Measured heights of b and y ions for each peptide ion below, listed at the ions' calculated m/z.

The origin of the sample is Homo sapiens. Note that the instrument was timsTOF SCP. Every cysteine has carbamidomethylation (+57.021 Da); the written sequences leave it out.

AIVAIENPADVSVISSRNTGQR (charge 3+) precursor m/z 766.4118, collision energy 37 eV
231.127 289 y4++
284.197 635 b3+
355.234 609 b4+
360.199 163 y3+
453.231 302 y8++
461.247 421 y4+
468.318 276 b5+
575.290 446 y5+
597.361 371 b6+
652.357 308 y12++
711.404 415 b7+
731.391 754 y6+
793.916 999 y15++
818.423 635 y7+
850.937 584 y16++
915.459 314 y17++
972.001 276 y18++
1007.519 654 y19++
1057.053 364 y20++

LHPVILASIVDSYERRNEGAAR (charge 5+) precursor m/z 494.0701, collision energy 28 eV
251.150 561 b2+
348.203 606 b3+
374.215 528 y4+
447.271 752 b4+
472.800 415 b9++
560.355 999 b5+
654.824 584 y11++
673.440 225 b6+
712.337 797 y12++

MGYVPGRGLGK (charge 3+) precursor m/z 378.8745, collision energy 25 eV
204.134 783 y2+
342.711 715 y7++
392.245 999 y8++
530.341 568 y5+
587.362 613 y6+
684.415 647 y7+
783.484 704 y8+

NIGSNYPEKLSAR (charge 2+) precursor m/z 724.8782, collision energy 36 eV
228.134 999 b2+
285.156 594 b3+
333.188 544 y3+
372.188 851 b4+
446.272 663 y4+
486.231 544 b5+
574.367 702 y5+
649.294 673 b6+
703.410 682 y6+
800.462 89 y7+
963.526 109 y8+
1077.569 336 y9+
1164.601 237 y10+
1221.622 594 y11+

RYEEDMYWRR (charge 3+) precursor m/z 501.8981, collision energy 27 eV
259.153 215 y3++
320.172 96 b2+
331.220 195 y2+
340.685 321 y4++
347.146 235 b5++
406.205 999 y5++
449.214 195 b3+
463.719 195 y6++
517.299 129 y3+
528.240 364 y7++
578.257 169 b4+
592.761 192 y8++
665.288 294 b9++
674.293 357 y9++
680.363 36 y4+
693.284 519 b5+
811.403 109 y5+
824.324 321 b6+

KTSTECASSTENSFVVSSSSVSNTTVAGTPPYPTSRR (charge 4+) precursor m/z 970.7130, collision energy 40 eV
230.150 358 b2+
317.182 182 b3+
519.300 263 y4+
692.288 999 b13++
707.303 283 b6+
765.822 257 b14++
778.340 175 b7+
815.357 412 b15++
852.937 472 y16++
902.471 405 y17++
945.987 540 y18++
951.923 135 b18++
952.404 122 b9+
989.503 310 y19++
1033.019 162 y20++
1076.535 243 y21++
1182.494 61 b11+

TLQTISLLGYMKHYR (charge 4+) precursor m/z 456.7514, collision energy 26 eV
215.139 220 b2+
302.172 593 y4++
338.182 758 y2+
444.245 582 b4+
475.241 779 y3+
477.734 560 y7++
534.276 999 y8++
590.818 538 y9++
603.336 494 y4+
734.377 121 y5+
741.400 604 y12++
897.440 538 y6+

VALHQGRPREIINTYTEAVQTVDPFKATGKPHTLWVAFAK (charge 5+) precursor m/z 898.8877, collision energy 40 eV
218.150 463 y2+
436.255 484 y4+
508.299 673 b9++
535.324 757 y5+
585.327 673 y10++
649.374 620 y11++
677.885 757 y12++
685.904 904 b12++
721.403 368 y6+
793.450 747 b14++
834.487 526 y7+
874.981 463 b15++
925.505 95 b16++
935.535 231 y8+
950.036 442 y17++
990.026 999 b17++
1007.549 95 y18++
1075.079 442 b19++
1189.632 442 b21++